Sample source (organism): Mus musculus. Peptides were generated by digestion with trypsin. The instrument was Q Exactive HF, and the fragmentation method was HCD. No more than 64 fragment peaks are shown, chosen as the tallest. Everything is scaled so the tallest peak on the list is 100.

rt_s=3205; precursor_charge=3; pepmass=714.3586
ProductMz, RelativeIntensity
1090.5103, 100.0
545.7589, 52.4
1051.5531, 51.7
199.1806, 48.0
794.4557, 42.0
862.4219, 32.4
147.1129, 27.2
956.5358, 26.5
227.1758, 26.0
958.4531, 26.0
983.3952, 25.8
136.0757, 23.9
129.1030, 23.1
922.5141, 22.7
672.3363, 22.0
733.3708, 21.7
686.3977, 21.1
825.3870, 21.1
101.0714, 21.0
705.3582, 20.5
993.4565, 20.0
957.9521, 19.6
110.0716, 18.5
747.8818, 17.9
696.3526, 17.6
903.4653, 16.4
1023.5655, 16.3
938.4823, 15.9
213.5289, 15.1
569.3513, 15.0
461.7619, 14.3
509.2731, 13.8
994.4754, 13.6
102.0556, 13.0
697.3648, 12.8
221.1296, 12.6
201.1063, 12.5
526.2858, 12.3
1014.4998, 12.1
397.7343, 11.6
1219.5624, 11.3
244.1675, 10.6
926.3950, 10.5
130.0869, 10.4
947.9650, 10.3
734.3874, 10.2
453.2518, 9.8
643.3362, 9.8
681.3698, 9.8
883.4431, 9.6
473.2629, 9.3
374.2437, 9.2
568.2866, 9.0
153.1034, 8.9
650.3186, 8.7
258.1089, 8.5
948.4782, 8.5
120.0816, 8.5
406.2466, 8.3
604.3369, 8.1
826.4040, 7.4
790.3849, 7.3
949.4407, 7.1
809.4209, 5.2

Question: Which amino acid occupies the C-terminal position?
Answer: Lysine, written K.

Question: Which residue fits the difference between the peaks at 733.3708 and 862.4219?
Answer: They sit 129.0511 apart, and that matches glutamate (E) (residue mass 129.0426).

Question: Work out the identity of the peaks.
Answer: y1 147.1129, y3 374.2437, y5 604.3369, y6 733.3708, y7 862.4219, y8 993.4565, y9 1090.5103, y9++ 545.7589, y10 1219.5624, y16++ 957.9521, y17++ 1014.4998, b2 227.1758, b5 569.3513, b7 794.4557, b7++ 397.7343, b8 922.5141, b8++ 461.7619, b9 1051.5531, b9++ 526.2858, y1-H2O 129.1030, y1-NH3 130.0869, y16-NH3++ 949.4407, b8-NH3++ 453.2518, b12-NH3++ 696.3526, a2 199.1806, a9 1023.5655, internal QE 258.1089, immonium Q 101.0714, immonium E 102.0556, y16++ M+1 958.4531

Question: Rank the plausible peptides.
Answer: ILARDPQQEPMEETENLK
Posterior probability: 99%

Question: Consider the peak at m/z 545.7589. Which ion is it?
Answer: The peak at m/z 545.7589 is y9++: the last 9 residues (PMEETENLK), charge 2+.

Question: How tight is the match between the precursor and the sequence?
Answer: The calculated m/z comes out at 714.3563, for an error of +3.2 ppm.

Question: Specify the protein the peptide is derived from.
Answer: Pericentriolar material 1 protein (Pcm1, Q9R0L6), residues 260 to 277.

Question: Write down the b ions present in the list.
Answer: b2, b5, b7, b8 and b9.